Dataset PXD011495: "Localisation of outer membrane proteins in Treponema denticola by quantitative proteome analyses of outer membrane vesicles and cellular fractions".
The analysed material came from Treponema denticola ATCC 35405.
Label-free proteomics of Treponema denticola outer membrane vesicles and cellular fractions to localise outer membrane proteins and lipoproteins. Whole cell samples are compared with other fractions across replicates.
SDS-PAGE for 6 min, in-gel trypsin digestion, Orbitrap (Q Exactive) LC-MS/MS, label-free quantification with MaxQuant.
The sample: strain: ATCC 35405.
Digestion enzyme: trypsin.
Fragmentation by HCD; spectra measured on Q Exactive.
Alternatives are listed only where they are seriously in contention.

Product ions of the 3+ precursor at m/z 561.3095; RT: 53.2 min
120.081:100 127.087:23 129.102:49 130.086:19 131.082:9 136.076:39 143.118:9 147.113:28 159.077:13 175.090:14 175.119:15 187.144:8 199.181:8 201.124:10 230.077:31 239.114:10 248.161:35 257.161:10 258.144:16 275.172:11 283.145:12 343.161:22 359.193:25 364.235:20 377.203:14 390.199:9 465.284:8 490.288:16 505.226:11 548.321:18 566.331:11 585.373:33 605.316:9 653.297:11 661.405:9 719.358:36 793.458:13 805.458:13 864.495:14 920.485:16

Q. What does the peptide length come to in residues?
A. 15 residues long.

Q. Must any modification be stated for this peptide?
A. Modifications to report: none.

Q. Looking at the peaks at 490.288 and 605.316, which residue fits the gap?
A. The gap is 115.028, which matches aspartate (D), residue mass 115.027.

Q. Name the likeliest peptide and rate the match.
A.
  IIHTTLNAVNDIETK: 99%

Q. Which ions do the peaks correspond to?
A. 129.102 is y1-H2O | 719.358 is y6 | 248.161 is y2 | 147.113 is y1 | 359.193 is y3-H2O | 343.161 is internal-NDI | 364.235 is b3 | 130.086 is y1-NH3 | 548.321 is b5-H2O | 490.288 is y4 | 377.203 is y3 | 864.495 is b8 | 793.458 is b7 | 566.331 is b5 | 605.316 is y5 | 661.405 is b6-H2O | 465.284 is b4 | 199.181 is a2

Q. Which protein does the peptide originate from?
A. RNA-binding protein KhpB (khpB, Q73JM2), residues 205 to 219.

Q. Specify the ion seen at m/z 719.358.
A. Identity of m/z 719.358: y6 - the last 6 residues (NDIETK), charge 1+.